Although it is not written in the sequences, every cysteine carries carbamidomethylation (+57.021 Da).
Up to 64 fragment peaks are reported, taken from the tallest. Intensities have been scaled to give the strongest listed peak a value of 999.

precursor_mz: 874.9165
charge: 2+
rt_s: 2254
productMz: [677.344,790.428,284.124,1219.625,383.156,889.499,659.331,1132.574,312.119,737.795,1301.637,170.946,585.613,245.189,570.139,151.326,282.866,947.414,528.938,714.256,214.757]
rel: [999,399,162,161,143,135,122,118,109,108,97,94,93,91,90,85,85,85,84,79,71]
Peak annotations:
y7+ 677.344
y8+ +L 790.428
y9+ +V 889.499
y11+ +DQ 1132.574
y12+ +S 1219.625
y7-H2O+ 659.331
b3-H2O+ 312.119
b4-H2O+ 383.156
b7-H2O+ 714.256
Interpretation: EEAAESDQVLPSTSGTK - strong
Formula: C71H117N19O32
Intensity explained: 66%
Bond coverage: 5 of 16
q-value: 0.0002
Protein: Nuclear GTPase SLIP-GC-like (LOC115575308, A0A671Y207)
Residues: 83-99
Protein's organism: Sparus aurata
Residues the ladder does not order: E1-E5, D7-Q8, P11-K17

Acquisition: The sample was taken from Sparus aurata. Experimental condition: material: skin mucus; treatment: hypoxia. Digestion: trypsin. Acquired on Q Exactive.